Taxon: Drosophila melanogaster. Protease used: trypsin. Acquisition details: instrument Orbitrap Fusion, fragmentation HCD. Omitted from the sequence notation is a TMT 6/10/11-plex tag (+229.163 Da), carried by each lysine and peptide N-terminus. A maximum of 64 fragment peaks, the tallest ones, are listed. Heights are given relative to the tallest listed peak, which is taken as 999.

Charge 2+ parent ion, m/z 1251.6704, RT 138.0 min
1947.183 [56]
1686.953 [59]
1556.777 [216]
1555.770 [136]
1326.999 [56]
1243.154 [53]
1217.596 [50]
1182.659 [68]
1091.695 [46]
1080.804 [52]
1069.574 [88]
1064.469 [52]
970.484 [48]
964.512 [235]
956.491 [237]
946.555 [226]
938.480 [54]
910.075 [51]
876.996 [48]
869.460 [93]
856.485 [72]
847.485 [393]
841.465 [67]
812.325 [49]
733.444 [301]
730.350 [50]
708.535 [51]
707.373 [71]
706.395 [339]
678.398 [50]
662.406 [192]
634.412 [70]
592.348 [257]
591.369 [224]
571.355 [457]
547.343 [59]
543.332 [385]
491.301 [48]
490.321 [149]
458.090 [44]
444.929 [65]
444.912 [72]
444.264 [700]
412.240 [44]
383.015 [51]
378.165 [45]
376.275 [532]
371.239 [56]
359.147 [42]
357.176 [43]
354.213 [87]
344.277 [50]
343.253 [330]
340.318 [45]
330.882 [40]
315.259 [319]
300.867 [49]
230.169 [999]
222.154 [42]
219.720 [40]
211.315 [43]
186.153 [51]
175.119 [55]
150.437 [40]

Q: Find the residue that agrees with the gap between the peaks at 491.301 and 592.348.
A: A residue mass of 101.048, that of threonine (T), matches the observed gap of 101.047.

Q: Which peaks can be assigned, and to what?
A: [(376.28, "y1 +K"), (491.30, "y2 +D"), (592.35, "y3 +T"), (707.37, "y4 +D"), (964.51, "y7 +GTV"), (444.26, "b2 +VD"), (543.33, "b3 +V"), (706.40, "b4 +Y"), (869.46, "b5 +Y"), (956.49, "b6 +S"), (1069.57, "b7 +L"), (1182.66, "b8 +L"), (938.48, "b6-H2O"), (678.40, "a4"), (841.47, "a5"), (1243.15, "p-NH3++"), (357.18, "int(LEN)"), (378.17, "int(DVY)"), (230.17, "cleaved tag")]

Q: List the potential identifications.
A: VDVYYSLLENIGTVDTDK, very strong, 99%

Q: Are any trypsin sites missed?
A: No missed cleavages.

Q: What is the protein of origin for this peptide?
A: LD29322p (Dmel\CG8507, Q9VH64), residues 197 to 214.

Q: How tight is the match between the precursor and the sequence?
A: The error is -1.8 ppm relative to the theoretical m/z of 1251.6726.

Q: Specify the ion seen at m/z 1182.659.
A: m/z 1182.659 is labelled b8, which refers to the first 8 residues (VDVYYSLL), charge 1+.